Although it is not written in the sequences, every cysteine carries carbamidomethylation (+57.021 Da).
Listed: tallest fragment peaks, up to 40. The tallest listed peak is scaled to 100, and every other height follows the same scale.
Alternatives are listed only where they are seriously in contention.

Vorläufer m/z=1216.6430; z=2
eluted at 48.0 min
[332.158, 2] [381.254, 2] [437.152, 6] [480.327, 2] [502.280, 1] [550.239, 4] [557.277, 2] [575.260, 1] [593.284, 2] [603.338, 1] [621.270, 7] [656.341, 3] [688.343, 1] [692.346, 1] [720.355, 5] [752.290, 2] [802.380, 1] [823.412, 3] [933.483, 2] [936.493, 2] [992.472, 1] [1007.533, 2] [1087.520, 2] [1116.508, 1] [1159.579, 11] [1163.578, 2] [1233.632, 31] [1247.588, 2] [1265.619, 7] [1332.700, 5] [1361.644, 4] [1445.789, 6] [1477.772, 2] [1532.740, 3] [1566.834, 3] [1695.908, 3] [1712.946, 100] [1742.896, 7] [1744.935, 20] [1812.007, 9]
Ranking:
1) W(diox)AM(ox)LAVPGILVPEALGYGNWVK [0.40]
Explained peaks:
381.254	internal LAVP
437.152	b3
550.239	b4
557.277	b5-CH4SO
621.270	b5
656.341	b6-CH4SO
823.412	y7
936.493	y8
1007.533	y9
1233.632	y11
1332.700	y12
1445.789	y13
1695.908	y16-NH3
1712.946	y16
1812.007	y17

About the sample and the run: Organism of origin: Arabidopsis thaliana. Conditions of this sample: strain: Col-0; time: 2.5 weeks growth; medium: soil, 16 hour photoperiod. Protease used: trypsin. Instrument used: Q Exactive.